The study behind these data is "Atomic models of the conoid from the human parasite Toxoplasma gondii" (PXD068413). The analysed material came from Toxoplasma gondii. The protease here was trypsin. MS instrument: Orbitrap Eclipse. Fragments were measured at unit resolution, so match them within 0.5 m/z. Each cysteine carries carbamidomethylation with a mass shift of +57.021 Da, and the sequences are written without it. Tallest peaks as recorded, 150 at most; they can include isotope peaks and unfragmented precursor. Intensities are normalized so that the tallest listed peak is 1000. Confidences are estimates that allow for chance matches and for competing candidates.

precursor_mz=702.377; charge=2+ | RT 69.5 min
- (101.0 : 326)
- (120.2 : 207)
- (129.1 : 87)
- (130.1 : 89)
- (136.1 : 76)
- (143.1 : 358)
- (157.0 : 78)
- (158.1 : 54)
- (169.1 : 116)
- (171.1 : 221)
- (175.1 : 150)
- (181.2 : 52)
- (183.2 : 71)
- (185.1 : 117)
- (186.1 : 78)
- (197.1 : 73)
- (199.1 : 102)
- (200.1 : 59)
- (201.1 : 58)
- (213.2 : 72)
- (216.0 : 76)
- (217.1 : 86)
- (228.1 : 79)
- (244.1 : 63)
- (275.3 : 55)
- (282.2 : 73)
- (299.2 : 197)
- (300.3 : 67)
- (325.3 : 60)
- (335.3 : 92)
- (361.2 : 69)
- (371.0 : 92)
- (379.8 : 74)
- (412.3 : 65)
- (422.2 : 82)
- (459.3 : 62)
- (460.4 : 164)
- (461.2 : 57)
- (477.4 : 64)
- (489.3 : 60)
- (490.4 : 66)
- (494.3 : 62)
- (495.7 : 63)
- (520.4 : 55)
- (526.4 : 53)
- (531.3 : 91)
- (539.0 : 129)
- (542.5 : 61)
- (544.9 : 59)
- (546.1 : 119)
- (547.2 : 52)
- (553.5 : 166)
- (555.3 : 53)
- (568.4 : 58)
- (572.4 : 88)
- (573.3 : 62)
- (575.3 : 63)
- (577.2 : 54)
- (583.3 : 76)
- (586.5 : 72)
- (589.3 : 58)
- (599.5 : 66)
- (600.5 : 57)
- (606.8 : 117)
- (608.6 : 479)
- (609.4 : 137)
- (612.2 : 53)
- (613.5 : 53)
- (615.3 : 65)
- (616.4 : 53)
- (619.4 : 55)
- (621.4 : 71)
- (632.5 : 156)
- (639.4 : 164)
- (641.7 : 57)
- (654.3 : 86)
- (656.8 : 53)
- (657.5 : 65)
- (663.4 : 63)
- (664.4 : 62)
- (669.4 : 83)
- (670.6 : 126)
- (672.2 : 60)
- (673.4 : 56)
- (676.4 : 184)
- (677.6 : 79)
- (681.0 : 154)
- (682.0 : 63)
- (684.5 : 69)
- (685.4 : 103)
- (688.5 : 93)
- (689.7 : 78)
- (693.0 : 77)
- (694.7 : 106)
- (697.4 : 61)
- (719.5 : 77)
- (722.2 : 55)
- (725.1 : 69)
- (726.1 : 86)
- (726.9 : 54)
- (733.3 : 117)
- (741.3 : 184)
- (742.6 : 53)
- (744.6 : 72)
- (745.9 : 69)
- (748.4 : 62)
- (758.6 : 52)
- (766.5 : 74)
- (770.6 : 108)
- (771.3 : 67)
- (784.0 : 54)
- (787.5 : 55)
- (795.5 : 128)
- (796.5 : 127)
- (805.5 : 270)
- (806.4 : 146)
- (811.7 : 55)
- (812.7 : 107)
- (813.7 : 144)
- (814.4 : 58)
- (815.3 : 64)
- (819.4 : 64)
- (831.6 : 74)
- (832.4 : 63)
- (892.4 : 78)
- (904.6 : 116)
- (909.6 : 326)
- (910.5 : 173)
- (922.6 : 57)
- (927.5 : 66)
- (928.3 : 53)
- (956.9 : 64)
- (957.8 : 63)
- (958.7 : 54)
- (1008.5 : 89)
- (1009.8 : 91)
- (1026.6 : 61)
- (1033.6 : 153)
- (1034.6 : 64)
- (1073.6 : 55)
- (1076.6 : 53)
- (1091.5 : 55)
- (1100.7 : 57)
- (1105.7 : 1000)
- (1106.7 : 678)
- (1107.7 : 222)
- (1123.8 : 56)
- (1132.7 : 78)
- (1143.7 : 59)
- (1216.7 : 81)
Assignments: {"136.1": "imm(Y)", "143.1": "a2", "171.1": "b2", "175.1": "y1", "282.2": "b3-NH3", "299.2": "b3", "477.4": "b5-H2O", "531.3": "y4", "553.5": "y9++", "608.6": "y10-H2O++", "795.5": "y6", "892.4": "y7-NH3", "909.6": "y7", "910.5": "y7 isotope", "1008.5": "y8", "1105.7": "y9", "1106.7": "y9 isotope"}
Candidate: AVQPVNYTGWLR
P(correct): 99%
Competing matches: n/a
Mods: none
Molecular formula: C65H98N18O17
Calculated monoisotopic mass: 1402.7357 Da
Explained intensity: 28%
Cleavages seen: 7 of 11
Observed mass: 1402.739 Da
Order not shown by the fragments: A1-V2, Y7-T8, G9-L11